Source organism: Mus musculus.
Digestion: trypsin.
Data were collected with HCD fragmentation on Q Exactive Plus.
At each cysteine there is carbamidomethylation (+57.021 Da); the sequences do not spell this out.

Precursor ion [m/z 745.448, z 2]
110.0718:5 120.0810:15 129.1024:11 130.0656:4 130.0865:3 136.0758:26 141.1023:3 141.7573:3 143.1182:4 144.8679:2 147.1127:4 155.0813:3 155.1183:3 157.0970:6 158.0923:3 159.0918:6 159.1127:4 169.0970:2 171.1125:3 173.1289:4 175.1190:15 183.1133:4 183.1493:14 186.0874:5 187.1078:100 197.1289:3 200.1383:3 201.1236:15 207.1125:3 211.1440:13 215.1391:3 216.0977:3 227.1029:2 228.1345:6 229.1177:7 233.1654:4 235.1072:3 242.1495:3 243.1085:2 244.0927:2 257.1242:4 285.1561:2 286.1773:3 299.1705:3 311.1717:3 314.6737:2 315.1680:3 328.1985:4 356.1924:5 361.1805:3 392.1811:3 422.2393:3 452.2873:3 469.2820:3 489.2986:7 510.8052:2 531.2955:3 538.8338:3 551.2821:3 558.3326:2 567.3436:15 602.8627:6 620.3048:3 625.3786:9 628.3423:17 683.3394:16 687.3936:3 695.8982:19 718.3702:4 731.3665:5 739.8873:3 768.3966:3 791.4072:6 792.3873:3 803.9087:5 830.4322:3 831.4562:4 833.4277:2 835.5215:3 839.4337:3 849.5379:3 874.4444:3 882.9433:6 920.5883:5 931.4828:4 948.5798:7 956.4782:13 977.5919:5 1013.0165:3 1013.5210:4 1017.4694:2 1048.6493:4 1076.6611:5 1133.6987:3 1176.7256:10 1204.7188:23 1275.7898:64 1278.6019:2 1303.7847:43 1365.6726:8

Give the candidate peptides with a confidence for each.
GVAGALRPLLQGAVPA
Assignment confidence: almost certain

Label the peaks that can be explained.
a2 (129.1024), b2 (157.0970), y2-H2O (169.0970), y2 (187.1078), a3 (200.1383), b3 (228.1345), int GAL (242.1495), int QGA (257.1242), b4 (285.1561), y3 (286.1773), int LQG (299.1705), a5 (328.1985), b5 (356.1924), int PLLQ (452.2873), b6 (469.2820), b11(2+) (538.8338), b12(2+) (567.3436), b13(2+) (602.8627), b7 (625.3786), b9 (835.5215), b11 (1076.6611), a13 (1176.7256), b13 (1204.7188), a14 (1275.7898), b14 (1303.7847)

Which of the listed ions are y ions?
y2 and y3.

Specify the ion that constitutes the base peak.
The signal at m/z 187.1078 corresponds to y2, namely the last 2 residues (PA), charge 1+.

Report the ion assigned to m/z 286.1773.
The peak at m/z 286.1773 is the ion y3, which here means the last 3 residues (VPA), charge 1+.

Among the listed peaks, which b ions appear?
b2, b3, b4, b5, b6, b7, b9, b11, b12, b13 and b14.